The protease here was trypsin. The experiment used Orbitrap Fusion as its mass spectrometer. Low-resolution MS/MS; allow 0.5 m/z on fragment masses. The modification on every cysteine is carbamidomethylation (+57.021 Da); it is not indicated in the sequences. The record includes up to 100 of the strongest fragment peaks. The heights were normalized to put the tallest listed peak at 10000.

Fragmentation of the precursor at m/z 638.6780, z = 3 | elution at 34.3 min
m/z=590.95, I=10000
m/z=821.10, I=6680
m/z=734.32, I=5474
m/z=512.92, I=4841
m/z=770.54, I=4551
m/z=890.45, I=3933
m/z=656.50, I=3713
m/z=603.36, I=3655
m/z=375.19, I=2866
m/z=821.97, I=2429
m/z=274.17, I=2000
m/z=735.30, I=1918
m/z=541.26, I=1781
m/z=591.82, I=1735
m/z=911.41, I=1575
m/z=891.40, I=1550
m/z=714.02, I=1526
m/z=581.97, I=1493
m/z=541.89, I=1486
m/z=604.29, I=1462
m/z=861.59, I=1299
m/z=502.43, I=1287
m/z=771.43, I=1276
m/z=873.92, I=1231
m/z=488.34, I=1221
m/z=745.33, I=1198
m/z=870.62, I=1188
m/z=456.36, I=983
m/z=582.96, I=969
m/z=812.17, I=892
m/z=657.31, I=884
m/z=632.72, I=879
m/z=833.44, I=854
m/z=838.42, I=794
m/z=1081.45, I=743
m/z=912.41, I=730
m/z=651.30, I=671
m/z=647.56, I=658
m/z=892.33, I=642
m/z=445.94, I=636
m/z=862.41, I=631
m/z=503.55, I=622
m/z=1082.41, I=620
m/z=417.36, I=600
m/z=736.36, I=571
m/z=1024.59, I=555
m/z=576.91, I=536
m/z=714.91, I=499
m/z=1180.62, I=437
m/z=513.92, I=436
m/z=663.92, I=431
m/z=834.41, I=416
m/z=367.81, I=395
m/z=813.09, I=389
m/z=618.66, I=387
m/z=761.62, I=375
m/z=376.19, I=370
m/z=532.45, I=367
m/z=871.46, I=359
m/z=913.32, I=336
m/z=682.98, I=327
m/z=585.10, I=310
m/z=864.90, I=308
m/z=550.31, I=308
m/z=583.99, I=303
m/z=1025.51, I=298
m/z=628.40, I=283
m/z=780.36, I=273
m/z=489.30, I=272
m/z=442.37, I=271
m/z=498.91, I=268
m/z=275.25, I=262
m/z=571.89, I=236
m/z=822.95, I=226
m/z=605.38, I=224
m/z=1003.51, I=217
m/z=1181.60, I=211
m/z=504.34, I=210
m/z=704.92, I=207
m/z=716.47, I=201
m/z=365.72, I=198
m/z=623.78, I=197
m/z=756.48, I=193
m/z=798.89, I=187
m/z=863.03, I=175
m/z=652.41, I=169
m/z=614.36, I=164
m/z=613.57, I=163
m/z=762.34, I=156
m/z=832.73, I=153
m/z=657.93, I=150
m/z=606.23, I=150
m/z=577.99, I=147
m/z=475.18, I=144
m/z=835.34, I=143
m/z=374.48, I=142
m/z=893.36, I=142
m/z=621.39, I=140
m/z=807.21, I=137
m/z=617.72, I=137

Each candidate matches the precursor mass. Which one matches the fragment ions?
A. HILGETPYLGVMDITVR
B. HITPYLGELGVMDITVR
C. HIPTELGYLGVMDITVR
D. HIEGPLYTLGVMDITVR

Option A. Counting the matched b and y ions gives 32 for A, 26 for B, 29 for C and 27 for D.

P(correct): 99%
Explained peaks: 274.17 is y2; 375.19 is y3; 376.19 is y3 isotope; 445.94 is y8²⁺; 456.36 is b8²⁺; 488.34 is y4; 489.30 is y4 isotope; 502.43 is y9²⁺; 512.92 is b9²⁺; 541.26 is b10²⁺; 550.31 is b5; 581.97 is b11-H2O²⁺; 590.95 is b11²⁺; 603.36 is y5; 604.29 is y5 isotope; 651.30 is b6; 652.41 is b6 isotope; 656.50 is b12²⁺; 682.98 is y12²⁺; 714.02 is b13²⁺; 734.32 is y6; 735.30 is y6 isotope; 770.54 is b14²⁺; 812.17 is b15-H2O²⁺; 821.10 is b15²⁺; 833.44 is y7; 834.41 is y7 isotope; 861.59 is b16-H2O²⁺; 870.62 is b16²⁺; 890.45 is y8; 891.40 is y8 isotope; 911.41 is b8; 912.41 is b8 isotope; 1003.51 is y9; 1024.59 is b9; 1025.51 is b9 isotope; 1081.45 is b10; 1082.41 is b10 isotope; 1180.62 is b11; 1181.60 is b11 isotope